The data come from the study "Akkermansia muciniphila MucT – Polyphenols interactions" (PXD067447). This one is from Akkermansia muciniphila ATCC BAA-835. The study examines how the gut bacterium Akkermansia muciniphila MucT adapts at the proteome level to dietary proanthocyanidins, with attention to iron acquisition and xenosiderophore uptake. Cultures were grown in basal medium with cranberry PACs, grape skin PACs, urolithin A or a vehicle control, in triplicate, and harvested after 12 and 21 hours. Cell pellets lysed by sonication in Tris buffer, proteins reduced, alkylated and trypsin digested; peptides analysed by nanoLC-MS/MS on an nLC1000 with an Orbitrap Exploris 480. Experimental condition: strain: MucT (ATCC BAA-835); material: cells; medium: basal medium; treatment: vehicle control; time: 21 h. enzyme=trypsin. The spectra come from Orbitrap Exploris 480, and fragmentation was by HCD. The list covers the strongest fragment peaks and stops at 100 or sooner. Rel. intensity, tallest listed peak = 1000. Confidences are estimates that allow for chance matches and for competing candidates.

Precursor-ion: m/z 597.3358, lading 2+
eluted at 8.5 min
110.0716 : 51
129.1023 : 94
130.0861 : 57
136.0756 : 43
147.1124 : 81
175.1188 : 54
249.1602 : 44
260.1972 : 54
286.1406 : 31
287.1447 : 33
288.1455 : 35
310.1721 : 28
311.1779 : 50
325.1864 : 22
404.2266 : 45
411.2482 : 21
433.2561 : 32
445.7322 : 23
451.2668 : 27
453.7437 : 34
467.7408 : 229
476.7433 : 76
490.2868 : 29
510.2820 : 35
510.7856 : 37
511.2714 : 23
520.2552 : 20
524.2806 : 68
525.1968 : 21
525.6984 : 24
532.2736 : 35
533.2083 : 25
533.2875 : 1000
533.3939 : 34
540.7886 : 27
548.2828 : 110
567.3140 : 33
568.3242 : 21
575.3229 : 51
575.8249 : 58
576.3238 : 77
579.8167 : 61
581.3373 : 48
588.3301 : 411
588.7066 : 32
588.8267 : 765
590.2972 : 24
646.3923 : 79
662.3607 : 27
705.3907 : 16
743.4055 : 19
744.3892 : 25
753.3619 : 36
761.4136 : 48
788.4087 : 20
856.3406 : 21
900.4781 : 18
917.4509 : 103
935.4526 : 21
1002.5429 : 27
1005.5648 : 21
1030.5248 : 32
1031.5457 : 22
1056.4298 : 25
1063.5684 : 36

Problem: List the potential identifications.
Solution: LYRDRTEIK (secure, 99%)

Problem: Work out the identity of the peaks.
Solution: 588.8267 precursor-NH3++, 588.3301 precursor-H2O++, 467.7408 b7++, 548.2828 b4+, 917.4509 b7-NH3+, 129.1023 y1-H2O+, 147.1124 y1+, 646.3923 y5+, 524.2806 b8++, 130.0861 y1-NH3+, 260.1972 y2+, 761.4136 y6+, 249.1602 a2+, 136.0756 imm. Y, 532.2736 y8-NH3++, 1030.5248 b8-NH3+, 433.2561 b3+, 490.2868 y4+, 540.7886 y8++, 744.3892 y6-NH3+, 788.4087 b6-NH3+, 743.4055 y6-H2O+

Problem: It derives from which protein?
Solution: Lipoprotein (Amuc_0700, B2UQ02), residues 98 to 106.